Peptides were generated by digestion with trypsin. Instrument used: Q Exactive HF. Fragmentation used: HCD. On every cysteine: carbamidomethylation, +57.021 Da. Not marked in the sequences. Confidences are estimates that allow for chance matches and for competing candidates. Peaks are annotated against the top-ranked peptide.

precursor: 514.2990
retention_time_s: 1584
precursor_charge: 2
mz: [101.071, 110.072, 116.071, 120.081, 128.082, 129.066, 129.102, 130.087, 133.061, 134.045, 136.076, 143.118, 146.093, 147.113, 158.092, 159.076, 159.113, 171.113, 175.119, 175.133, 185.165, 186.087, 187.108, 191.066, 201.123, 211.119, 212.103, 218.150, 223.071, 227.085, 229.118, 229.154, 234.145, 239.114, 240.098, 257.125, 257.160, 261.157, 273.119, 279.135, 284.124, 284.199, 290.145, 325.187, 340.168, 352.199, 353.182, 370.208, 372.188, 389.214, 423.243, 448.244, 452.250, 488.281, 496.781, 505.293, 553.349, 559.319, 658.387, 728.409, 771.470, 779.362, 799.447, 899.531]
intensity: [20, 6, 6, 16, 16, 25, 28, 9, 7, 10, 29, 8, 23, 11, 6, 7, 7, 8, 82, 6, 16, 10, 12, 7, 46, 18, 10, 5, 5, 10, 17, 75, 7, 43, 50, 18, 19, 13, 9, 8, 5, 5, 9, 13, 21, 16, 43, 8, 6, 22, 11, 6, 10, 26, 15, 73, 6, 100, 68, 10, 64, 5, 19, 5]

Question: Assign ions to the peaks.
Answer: 175.119 is y1 +R, 290.145 is y2 +D, 389.214 is y3 +V, 488.281 is y4 +V, 559.319 is y5 +A, 658.387 is y6 +V, 771.470 is y7 +L, 899.531 is y8 +Q, 257.125 is b2 +QQ, 370.208 is b3 +L, 158.092 is y1-NH3, 273.119 is y2-NH3, 372.188 is y3-NH3, 239.114 is b2-H2O, 240.098 is b2-NH3, 352.199 is b3-H2O, 353.182 is b3-NH3, 452.250 is b4-NH3, 101.071 is a1, 505.293 is p-H2O^2, 143.118 is VA-CO internal, 171.113 is VA internal, 284.199 is LVA internal

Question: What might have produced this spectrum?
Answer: QQLVAVVDR (0.99)

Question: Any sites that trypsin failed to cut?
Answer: Count: 0.

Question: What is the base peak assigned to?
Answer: The ion y5 gives the peak at m/z 559.319; it corresponds to the last 5 residues (AVVDR), charge 1+.